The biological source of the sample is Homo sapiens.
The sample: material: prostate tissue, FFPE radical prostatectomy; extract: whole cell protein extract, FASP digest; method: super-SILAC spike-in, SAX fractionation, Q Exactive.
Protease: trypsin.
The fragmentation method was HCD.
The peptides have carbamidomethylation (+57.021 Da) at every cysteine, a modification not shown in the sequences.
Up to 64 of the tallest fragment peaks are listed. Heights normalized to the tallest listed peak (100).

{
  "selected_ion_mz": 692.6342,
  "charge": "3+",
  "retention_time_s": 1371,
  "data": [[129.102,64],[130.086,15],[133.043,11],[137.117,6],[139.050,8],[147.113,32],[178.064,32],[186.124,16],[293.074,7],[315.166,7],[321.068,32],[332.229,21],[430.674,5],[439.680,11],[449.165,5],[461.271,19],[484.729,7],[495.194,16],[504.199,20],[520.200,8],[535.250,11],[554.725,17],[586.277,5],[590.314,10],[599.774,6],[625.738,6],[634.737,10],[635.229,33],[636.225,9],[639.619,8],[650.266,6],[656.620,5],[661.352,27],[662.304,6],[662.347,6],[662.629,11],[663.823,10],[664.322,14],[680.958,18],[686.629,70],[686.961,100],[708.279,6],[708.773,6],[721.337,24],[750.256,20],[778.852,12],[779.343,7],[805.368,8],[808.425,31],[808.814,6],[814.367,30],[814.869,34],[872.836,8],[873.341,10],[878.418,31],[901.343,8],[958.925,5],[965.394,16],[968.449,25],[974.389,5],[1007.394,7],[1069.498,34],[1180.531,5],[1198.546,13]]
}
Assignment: CCKADDKETCFAEEGKK (high)
Mods: only the fixed ones | Molecular formula: C83H134N24O32S3 | Theoretical neutral mass: 2074.8758 Da | Share of listed intensity explained: 86% | Bonds covered: 15 of 16 | Taxon: Homo sapiens | Order taken from the database: none
Ion assignments: y1 at 147.113, y3 at 332.229, y4 at 461.271, y5 at 590.314, y6 at 661.352, y7 at 808.425, y8 at 968.449, y8++ at 484.729, y9 at 1069.498, y9++ at 535.250, y10 at 1198.546, y10++ at 599.774, y11++ at 663.823, y12++ at 721.337, y13++ at 778.852, y14++ at 814.367, y15++ at 878.418, b2 at 321.068, b3 at 449.165, b4 at 520.200, b5 at 635.229, b6 at 750.256, b7++ at 439.680, b8 at 1007.394, b8++ at 504.199, b9++ at 554.725, b10++ at 634.737, b11++ at 708.279, b14++ at 872.836, b15++ at 901.343, b16++ at 965.394, y1-H2O at 129.102, y1-NH3 at 130.086, y10-H2O at 1180.531, y14-H2O++ at 805.368, b7-H2O++ at 430.674, b8-H2O++ at 495.194, b10-H2O++ at 625.738, a1 at 133.043, a2 at 293.074, precursor-H2O+++ at 686.629, precursor-NH3+++ at 686.961, internal GK at 186.124, internal KAD at 315.166, y11++ iso1 at 664.322, y14++ iso1 at 814.869, b14++ iso1 at 873.341